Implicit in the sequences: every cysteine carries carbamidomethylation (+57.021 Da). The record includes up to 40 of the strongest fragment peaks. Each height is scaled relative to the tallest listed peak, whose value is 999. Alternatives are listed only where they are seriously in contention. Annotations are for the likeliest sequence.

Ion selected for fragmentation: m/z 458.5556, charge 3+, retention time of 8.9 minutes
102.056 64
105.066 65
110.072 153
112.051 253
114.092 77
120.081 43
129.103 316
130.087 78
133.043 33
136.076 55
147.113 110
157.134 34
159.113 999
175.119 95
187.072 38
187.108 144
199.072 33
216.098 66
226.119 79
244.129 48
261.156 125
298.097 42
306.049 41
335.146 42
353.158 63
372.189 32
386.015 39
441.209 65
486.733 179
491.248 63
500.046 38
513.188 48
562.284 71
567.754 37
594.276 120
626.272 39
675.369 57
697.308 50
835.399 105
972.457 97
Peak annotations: 159.11 [a2], 129.10 [y1-18], 486.73 [y8^2+], 110.07 [imm. H], 187.11 [b2], 261.16 [y2], 594.28 [y10^2+], 147.11 [y1], 835.40 [y7], 972.46 [y8], 130.09 [y1-17], 562.28 [y5], 216.10 [int SQ], 102.06 [imm. E], 491.25 [y4], 353.16 [int SQH], 675.37 [y6], 513.19 [int SQHC], 244.13 [y2-17], 335.15 [int SQH-18], 298.10 [int HC], 133.04 [imm. C(cam)], 372.19 [y3-18]
Leading candidate: SVSQHCLATENK
Match probability: 99%
Formula: C55H92N18O21S
Protein match: Myosin-2 essential light chain-like (LOC116291873, A0A6P8HQL0)
Measured neutral mass: 1372.645 Da
Stretches of unproven order: S1-V2, S3-Q4, T9-E10

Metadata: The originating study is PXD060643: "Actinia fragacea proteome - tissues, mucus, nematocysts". The analysed material came from Actinia fragacea. The sample: extract: SDT buffer protein extract, trypsin digest. Cleaved with trypsin. For these measurements the instrument was Q Exactive HF and fragmentation was done by HCD.